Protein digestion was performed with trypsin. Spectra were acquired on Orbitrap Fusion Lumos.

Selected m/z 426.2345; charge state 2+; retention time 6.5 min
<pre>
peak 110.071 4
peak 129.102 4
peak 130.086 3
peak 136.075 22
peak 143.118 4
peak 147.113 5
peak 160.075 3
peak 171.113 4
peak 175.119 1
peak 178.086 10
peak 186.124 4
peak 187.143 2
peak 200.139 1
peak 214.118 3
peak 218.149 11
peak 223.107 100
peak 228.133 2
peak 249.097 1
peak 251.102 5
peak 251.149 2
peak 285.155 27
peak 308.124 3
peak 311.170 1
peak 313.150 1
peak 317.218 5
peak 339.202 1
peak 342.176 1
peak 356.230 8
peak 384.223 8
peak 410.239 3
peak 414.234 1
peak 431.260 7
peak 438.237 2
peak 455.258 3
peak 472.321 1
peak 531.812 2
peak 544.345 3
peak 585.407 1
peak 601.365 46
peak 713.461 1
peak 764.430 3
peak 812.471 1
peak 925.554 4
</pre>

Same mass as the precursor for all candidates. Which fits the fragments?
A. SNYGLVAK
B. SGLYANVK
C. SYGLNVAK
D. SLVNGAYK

Choice C, SYGLNVAK.

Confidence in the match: secure
What each peak is: 129.102 [y1-H2O], 130.086 [y1-NH3], 136.075 [immonium Y], 143.118 [int(GL-CO)], 147.113 [y1], 171.113 [int(GL)], 186.124 [int(NV-CO)], 200.139 [y2-H2O], 214.118 [int(NV)], 218.149 [y2], 223.107 [a2], 228.133 [int(LN)], 251.102 [b2], 285.155 [int(GLN)], 308.124 [b3], 317.218 [y3], 384.223 [int(GLNV)], 414.234 [y4-NH3], 431.260 [y4], 544.345 [y5], 601.365 [y6], 764.430 [y7]